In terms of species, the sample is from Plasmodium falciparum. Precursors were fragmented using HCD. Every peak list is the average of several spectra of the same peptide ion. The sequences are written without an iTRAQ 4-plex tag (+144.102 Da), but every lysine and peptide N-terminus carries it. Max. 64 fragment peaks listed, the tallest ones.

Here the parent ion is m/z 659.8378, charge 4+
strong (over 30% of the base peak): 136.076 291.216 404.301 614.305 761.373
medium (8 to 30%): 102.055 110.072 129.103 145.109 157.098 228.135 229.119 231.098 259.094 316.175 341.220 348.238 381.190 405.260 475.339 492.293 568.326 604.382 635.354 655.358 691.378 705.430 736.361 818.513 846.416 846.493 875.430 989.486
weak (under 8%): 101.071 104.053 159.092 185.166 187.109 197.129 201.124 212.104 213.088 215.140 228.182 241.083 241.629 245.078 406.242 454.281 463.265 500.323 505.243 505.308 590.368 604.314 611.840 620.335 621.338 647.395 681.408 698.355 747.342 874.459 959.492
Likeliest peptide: GNPSNFLDVGGGATEEEITEALK (99%)
Elemental formula: C108[13C]6H182N28[15N]2O41 | Calculated mass: 2635.3221 Da | Intensity explained: 55% | Bond coverage: 11 of 22 | Residues the ladder does not order: G1-N2, P3-N5, V9-E17
What each peak is:
291.216	y(1)
404.301	y(2)
475.339	y(3)
604.382	y(4)
705.430	y(5)
818.513	y(6)
316.175	b(2)
614.305	b(5)
761.373	b(6)
874.459	b(7)
989.486	b(8)
129.103	internal VG-28
157.098	internal VG
197.129	internal IT-18
201.124	internal LD-28
212.104	internal NP
213.088	internal TE-18
215.140	internal IT
229.119	internal LD
231.098	internal TE
241.083	internal EE-18
259.094	internal EE
102.055	Imm-E
145.109	intact tag